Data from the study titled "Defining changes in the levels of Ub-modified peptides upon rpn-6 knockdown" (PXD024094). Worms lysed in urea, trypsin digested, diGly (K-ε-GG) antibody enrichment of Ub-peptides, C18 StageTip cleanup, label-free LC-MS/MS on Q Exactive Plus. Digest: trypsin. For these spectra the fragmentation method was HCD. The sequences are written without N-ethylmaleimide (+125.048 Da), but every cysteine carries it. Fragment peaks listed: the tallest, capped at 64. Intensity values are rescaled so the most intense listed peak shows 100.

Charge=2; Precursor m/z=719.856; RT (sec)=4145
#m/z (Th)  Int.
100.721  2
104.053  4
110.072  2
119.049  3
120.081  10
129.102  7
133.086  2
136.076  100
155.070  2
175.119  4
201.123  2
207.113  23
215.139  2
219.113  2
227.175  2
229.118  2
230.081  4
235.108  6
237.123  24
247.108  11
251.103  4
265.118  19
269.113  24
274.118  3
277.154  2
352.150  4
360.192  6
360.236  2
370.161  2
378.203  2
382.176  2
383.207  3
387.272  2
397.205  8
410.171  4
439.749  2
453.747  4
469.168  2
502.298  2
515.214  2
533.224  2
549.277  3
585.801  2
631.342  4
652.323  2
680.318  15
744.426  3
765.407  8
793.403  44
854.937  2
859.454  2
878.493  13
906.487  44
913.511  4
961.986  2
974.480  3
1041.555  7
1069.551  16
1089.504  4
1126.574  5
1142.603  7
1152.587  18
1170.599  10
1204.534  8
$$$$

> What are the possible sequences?
SRYAAMLIYTYS
Certainty: 0.99

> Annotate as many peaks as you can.
104.053 is immonium M, 136.076 is immonium Y, 207.113 is int. YA-CO, 227.175 is int. LI, 235.108 is int. YA, 237.123 is int. YT-CO, 247.108 is int. YT-H2O, 251.103 is y2-H2O, 265.118 is int. YT, 269.113 is y2, 277.154 is int. IY, 352.150 is y3-H2O, 360.192 is int. IYT-H2O, 370.161 is y3, 378.203 is int. IYT, 397.205 is b7++, 453.747 is b8++, 515.214 is y4-H2O, 533.224 is y4, 549.277 is b5, 585.801 is b10++, 652.323 is a6, 680.318 is b6, 765.407 is a7, 793.403 is b7, 878.493 is a8, 906.487 is b8, 1041.555 is a9, 1069.551 is b9, 1142.603 is a10, 1152.587 is b10-H2O, 1170.599 is b10